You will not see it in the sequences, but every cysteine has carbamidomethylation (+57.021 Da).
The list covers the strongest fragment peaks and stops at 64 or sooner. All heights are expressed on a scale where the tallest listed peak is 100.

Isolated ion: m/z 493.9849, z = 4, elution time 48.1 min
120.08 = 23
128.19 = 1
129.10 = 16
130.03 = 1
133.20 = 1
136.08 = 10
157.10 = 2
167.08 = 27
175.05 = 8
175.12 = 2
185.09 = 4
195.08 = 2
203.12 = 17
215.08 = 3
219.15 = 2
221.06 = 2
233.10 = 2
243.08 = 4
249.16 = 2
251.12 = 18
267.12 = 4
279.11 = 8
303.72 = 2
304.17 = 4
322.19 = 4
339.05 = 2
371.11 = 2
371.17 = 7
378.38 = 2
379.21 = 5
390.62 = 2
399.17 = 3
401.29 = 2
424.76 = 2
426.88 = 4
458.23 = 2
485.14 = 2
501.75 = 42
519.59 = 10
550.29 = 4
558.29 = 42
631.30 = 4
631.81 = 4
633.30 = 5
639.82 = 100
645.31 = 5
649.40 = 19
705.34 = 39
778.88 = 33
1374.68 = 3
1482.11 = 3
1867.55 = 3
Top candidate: EMGVFMYISNRHEFGR
How sure: 0.99
Modifications: none | Formula: C87H129N25O24S2 | Precursor error: +1.1 ppm | Protein match: Procollagen-lysine,2-oxoglutarate 5-dioxygenase 2 (PLOD2, O00469) | Organism: Homo sapiens | Neutral mass: 1971.910 Da
Peaks accounted for: y1 175.12 | y3 379.21 | y5 645.31 | y7²⁺ 458.23 | y8²⁺ 501.75 | y9²⁺ 558.29 | y10²⁺ 639.82 | y10³⁺ 426.88 | y11²⁺ 705.34 | y12²⁺ 778.88 | y12³⁺ 519.59 | y10-NH3²⁺ 631.30 | b2-H2O 243.08 | b4-H2O 399.17 | a2 233.10 | int GV-CO 129.10 | int GV 157.10 | int FM-CO 251.12 | int FM 279.11 | int GVF 304.17 | F immonium 120.08 | Y immonium 136.08

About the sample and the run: The sample analysed here came from Homo sapiens. Peptides were generated by digestion with trypsin. How were the ions fragmented? By HCD.